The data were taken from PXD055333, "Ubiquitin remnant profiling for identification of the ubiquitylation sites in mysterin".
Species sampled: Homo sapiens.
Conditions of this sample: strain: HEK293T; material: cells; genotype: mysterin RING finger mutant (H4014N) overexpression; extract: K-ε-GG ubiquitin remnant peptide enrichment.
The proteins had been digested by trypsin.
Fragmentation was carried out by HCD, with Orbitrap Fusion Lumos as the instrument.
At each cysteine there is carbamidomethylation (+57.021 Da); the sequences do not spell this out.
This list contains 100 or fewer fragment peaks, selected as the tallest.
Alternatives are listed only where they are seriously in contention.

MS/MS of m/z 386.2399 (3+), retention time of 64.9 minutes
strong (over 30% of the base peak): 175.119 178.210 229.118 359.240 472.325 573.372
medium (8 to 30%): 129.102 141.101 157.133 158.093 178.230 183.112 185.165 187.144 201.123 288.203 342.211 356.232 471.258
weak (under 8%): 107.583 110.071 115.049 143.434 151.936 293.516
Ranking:
#1 LDLK[GG]TIALR [firm, 99%]
Calculated monoisotopic mass: 1155.6976 Da
Error: +0.3 ppm
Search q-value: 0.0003
From protein: TATA-box-binding protein (TBP, P20226)
Position in protein: 178-186
Taxon: Homo sapiens
Stretches of unproven order: L1-D2, L3-K4
Fragment annotation: 175.119 -> y1; 288.203 -> y2; 359.240 -> y3; 472.325 -> y4; 573.372 -> y5; 229.118 -> b2; 158.093 -> y1-NH3; 342.211 -> y3-NH3; 201.123 -> a2; 356.232 -> internal-LK[GG]; 471.258 -> internal-DLK[GG]